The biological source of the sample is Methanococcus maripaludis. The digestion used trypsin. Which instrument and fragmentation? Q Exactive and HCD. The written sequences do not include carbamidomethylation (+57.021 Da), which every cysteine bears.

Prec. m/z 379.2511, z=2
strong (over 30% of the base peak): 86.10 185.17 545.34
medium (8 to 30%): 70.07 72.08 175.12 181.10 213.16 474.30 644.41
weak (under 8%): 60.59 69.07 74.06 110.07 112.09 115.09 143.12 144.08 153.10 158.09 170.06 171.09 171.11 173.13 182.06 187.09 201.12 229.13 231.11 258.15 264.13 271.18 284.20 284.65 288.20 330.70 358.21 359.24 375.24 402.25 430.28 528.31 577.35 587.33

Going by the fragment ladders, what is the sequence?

The precursor m/z of 379.2511 at charge 2+ translates to a neutral mass of 756.488 Da.

The y-ion series, read from the C-terminus, with a start of 19.018 (water plus a proton):
y1 175.12: +156.10 = R
y2 288.20: +113.08 = L/I
y3 375.24: +87.04 = S
y4 474.30: +99.06 = V
y5 545.34: +71.04 = A
y6 644.41: +99.07 = V
Final y -> MH+: 113.08 = L/I

b ions, from the N-terminus, starting at a proton (1.007):
b2 213.16: +212.15 = a gap that could be L/I + V
b3 284.20: +71.04 = A

matched_peptide = IVAVSLR; calculated_mass = 756.486 Da. The ladders do not distinguish L from I.

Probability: 99%
Fragment assignments: {"72.08": "imm V", "86.10": "imm L/I", "112.09": "imm R-NH3", "143.12": "int VA-CO", "158.09": "y1-NH3", "171.11": "int VA", "173.13": "int SL-CO", "175.12": "y1", "185.17": "a2", "201.12": "int SL", "213.16": "b2", "258.15": "int AVS", "271.18": "y2-NH3", "284.20": "b3", "288.20": "y2", "358.21": "y3-NH3", "375.24": "y3", "474.30": "y4", "528.31": "y5-NH3", "545.34": "y5", "644.41": "y6"}